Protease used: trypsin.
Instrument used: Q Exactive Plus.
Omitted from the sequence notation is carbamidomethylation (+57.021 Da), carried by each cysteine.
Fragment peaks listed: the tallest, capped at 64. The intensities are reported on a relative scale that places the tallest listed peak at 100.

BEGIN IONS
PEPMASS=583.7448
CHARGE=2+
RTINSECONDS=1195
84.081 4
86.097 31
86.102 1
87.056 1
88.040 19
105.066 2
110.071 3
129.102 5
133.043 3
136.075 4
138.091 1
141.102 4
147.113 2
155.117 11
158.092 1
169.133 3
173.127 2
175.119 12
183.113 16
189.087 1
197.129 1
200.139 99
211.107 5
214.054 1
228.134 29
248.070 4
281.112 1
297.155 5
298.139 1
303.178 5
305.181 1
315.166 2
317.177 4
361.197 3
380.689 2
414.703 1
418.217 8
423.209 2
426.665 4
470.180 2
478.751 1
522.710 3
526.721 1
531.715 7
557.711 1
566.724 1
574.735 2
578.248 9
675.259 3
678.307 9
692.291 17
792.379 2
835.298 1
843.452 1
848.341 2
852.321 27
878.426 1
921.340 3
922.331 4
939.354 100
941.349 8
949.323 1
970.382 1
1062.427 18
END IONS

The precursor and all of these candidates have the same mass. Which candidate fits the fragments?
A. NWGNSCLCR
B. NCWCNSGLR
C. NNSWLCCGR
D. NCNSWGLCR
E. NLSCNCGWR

Option E: NLSCNCGWR.

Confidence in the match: confident
Peaks accounted for: [(86.097, "imm. L/I"), (87.056, "a1"), (133.043, "imm. C(cam)"), (158.092, "y1-NH3"), (175.119, "y1"), (200.139, "a2"), (211.107, "b2-NH3"), (228.134, "b2"), (248.070, "SC internal"), (281.112, "y4-NH3++"), (297.155, "b3-H2O"), (298.139, "b3-NH3"), (315.166, "b3"), (361.197, "y2"), (418.217, "y3"), (426.665, "y6++"), (470.180, "y7++"), (526.721, "y8++"), (574.735, "prec-H2O++"), (578.248, "y4"), (675.259, "y5-NH3"), (692.291, "y5"), (835.298, "y6-NH3"), (852.321, "y6"), (921.340, "y7-H2O"), (922.331, "y7-NH3"), (939.354, "y7")]